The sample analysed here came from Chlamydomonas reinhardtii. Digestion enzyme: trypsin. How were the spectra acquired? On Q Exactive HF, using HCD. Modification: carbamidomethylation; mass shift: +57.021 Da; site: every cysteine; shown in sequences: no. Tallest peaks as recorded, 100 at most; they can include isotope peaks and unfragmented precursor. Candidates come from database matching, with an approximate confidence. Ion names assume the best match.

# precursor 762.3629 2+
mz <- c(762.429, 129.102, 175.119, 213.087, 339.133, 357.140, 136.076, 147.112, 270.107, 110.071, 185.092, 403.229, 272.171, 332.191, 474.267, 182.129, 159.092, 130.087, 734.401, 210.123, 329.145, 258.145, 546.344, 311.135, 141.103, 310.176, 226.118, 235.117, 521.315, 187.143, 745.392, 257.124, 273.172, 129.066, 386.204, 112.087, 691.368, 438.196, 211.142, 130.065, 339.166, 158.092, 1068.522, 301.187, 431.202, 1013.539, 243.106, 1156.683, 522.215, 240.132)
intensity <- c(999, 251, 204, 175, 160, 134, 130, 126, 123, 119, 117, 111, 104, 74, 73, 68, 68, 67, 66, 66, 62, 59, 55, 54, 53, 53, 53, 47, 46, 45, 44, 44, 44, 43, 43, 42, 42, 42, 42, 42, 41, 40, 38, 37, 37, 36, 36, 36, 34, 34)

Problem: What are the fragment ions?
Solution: y1 = 147.112 | y3 = 332.191 | y4 = 403.229 | y5 = 474.267 | b2 = 213.087 | b3 = 270.107 | b4 = 357.140 | y1-H2O = 129.102 | y1-NH3 = 130.087 | y2-NH3 = 258.145 | y4-NH3 = 386.204 | b4-H2O = 339.133 | b5-H2O = 438.196 | a2 = 185.092 | a4 = 329.145 | int(AG) = 129.066 | int(AGQ) = 257.124 | Y immonium = 136.076 | W immonium = 159.092

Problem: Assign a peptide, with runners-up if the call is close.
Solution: PDGSVYTGSWAAGQK
Confidence in the match: secure

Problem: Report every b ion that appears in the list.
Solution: b2, b3 and b4.